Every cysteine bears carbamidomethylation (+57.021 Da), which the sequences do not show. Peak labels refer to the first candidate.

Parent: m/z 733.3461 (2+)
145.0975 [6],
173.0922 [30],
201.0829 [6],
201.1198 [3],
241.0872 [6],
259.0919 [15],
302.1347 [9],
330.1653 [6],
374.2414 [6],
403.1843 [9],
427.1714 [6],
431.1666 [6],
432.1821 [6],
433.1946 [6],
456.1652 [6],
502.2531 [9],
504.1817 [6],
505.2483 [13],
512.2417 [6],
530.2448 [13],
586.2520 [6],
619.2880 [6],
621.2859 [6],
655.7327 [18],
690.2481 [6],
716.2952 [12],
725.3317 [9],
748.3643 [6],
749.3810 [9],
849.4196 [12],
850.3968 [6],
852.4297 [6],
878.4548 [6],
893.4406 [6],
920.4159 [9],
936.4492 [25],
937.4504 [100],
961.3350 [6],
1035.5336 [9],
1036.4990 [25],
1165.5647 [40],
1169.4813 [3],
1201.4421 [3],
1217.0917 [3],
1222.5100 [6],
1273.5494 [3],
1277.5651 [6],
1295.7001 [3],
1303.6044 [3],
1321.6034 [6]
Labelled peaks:
173.0922	b2
936.4492	y8
530.2448	b5
849.4196	y7
302.1347	b3
403.1843	internal VSTD
502.2531	a5
1035.5336	y9
145.0975	a2
374.2414	y3
512.2417	b5-H2O
748.3643	y6
Shortlist:
* TAEEVSTDQMQVK (almost certain)
Calculated mass: 1464.6766 Da; Precursor mass error: +0.7 ppm; Intensity explained: 26%; Observed mass: 1464.678 Da

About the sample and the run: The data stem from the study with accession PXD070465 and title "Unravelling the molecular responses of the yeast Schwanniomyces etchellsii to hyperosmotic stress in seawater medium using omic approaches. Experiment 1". Digested with trypsin. Mass spectrometer: TripleTOF 6600+.